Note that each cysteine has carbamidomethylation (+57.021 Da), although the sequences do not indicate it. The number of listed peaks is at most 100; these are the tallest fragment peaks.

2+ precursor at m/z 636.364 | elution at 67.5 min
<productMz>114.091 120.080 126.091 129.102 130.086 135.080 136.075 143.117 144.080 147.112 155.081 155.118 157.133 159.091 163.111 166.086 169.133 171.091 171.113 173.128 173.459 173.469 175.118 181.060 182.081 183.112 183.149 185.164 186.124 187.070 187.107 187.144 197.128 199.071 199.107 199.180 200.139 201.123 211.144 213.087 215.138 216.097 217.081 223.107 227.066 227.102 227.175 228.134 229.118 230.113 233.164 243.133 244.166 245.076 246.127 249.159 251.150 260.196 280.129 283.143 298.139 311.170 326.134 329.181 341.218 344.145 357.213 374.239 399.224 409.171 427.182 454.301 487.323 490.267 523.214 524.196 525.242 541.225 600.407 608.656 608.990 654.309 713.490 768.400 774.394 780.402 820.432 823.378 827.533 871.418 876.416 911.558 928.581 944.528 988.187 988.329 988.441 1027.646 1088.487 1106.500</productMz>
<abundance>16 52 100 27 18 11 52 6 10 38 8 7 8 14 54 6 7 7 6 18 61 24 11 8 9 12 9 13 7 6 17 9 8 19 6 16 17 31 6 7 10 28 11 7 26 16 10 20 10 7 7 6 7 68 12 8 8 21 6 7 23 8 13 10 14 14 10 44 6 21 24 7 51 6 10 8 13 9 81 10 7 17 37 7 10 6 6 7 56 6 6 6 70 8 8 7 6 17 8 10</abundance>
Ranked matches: {"EDVTNIILNLK": 0.50, "EDVTNILLNLK": 0.50}
Precursor neutral mass: 1270.713 Da
Marked peaks (best match): y_1-H2O (129.102), y_1-NH3 (130.086), y_1 (147.112), a_2 (217.081), b_2-H2O (227.066), b_2 (245.076), y_2 (260.196), int. TNI-H2O (311.170), b_3-H2O (326.134), int. TNI (329.181), int. NII (341.218), b_3 (344.145), y_3-NH3 (357.213), y_3 (374.239), b_4-H2O (427.182), int. NIIL (454.301), y_4 (487.323), b_5-H2O (541.225), y_5 (600.407), b_6-H2O (654.309), y_6 (713.490), y_7 (827.533), y_8-NH3 (911.558), y_8 (928.581), y_9 (1027.646)

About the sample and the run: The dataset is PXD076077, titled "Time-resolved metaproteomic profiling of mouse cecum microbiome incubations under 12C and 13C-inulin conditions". Digestion protease: trypsin. Mass spectrometer: Orbitrap Fusion. Fragmentation method: HCD.